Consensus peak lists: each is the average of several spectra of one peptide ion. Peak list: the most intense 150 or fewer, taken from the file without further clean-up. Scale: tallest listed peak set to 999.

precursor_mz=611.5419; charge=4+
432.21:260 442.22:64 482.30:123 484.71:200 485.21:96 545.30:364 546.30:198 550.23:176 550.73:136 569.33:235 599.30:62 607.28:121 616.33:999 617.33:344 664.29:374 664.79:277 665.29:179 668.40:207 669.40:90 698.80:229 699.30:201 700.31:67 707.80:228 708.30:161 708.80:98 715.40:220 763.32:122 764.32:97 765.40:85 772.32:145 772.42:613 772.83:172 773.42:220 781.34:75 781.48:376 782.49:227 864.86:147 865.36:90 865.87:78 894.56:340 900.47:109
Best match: GVGHAFHFDMLDSEQGVALQER 90%
Formula: C106H159N31O34S
Cleavages seen: 10 of 21
Order not shown by the fragments: G1-D9, L11-D12, Q20-R22
Matched peaks: {"432.21": "y3", "442.22": "ALQE internal", "484.71": "b9 2+", "485.21": "b9 2+ 13C", "545.30": "y4", "546.30": "y4 13C", "550.23": "b10 2+", "550.73": "b10 2+ 13C", "599.30": "y5-NH3", "607.28": "precursor-NH3 4+", "616.33": "y5", "617.33": "y5 13C", "664.29": "b12 2+", "664.79": "b12 2+ 13C", "665.29": "b12 2+ 13C2", "698.80": "b13-H2O 2+", "699.30": "b13-H2O 2+ 13C", "707.80": "b13 2+", "708.30": "b13 2+ 13C", "708.80": "b13 2+ 13C2", "715.40": "y6", "763.32": "b14-H2O 2+", "772.32": "b14 2+", "772.42": "y7", "772.83": "b14 2+ 13C", "773.42": "y7 13C", "864.86": "b16 2+", "865.36": "b16 2+ 13C", "865.87": "b16 2+ 13C2", "900.47": "y8"}

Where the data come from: This sample is of Zea mays origin. Fragmentation used: CID.